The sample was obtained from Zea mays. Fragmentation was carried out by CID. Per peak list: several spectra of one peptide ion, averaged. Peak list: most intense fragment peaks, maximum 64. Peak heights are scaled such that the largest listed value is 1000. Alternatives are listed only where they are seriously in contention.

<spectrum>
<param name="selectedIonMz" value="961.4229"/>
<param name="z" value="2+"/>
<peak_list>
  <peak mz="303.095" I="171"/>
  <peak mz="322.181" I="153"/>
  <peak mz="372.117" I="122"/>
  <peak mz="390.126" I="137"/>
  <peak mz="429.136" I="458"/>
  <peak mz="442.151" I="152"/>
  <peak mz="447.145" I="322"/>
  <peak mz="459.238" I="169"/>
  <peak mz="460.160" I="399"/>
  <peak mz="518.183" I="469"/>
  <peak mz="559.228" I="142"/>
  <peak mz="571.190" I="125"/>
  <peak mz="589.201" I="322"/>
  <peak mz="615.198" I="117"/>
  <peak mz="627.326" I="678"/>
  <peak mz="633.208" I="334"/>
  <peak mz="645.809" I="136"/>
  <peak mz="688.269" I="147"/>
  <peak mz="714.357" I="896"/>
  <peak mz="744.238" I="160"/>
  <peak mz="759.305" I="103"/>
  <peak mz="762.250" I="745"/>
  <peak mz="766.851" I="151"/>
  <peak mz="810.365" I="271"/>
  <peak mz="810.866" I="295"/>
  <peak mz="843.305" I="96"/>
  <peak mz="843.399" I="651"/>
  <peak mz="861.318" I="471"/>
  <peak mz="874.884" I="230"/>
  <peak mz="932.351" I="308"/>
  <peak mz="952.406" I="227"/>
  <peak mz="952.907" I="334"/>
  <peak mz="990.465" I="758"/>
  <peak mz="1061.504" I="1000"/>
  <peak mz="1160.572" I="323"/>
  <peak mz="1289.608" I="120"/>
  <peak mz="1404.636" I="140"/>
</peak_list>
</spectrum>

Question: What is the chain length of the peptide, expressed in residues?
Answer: 17 residues long.

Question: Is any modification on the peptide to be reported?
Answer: Yes. The peptide carries the following: acetylation on the N-terminus.

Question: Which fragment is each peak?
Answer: y2 = 322.181 | y3 = 459.238 | y5 = 627.326 | y6 = 714.357 | y7 = 843.399 | y8 = 990.465 | y9 = 1061.504 | y10 = 1160.572 | y11 = 1289.608 | y12 = 1404.636 | y14^2+ = 766.851 | y15^2+ = 810.365 | y16^2+ = 874.884 | b2 = 303.095 | b3 = 390.126 | b4 = 447.145 | b5 = 518.183 | b6 = 633.208 | b7 = 762.250 | b8 = 861.318 | b9 = 932.351 | b3-H2O = 372.117 | b4-H2O = 429.136 | b6-H2O = 615.198 | b7-H2O = 744.238 | b8-H2O = 843.305 | precursor-H2O^2+ = 952.406 | y15^2+ iso1 = 810.866 | precursor-H2O^2+ iso1 = 952.907

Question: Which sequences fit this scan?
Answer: (ac)-MESGADEVAFESPAHFR - near certain, 99%

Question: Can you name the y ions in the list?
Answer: y2, y3, y5, y6, y7, y8, y9, y10, y11, y12, y14, y15 and y16.

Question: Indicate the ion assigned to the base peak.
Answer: Ion y9 is the peak at m/z 1061.504: the last 9 residues (AFESPAHFR), charge 1+.

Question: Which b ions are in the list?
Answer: b2, b3, b4, b5, b6, b7, b8 and b9.

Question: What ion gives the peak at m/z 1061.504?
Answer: The ion y9 accounts for m/z 1061.504: the last 9 residues (AFESPAHFR), charge 1+.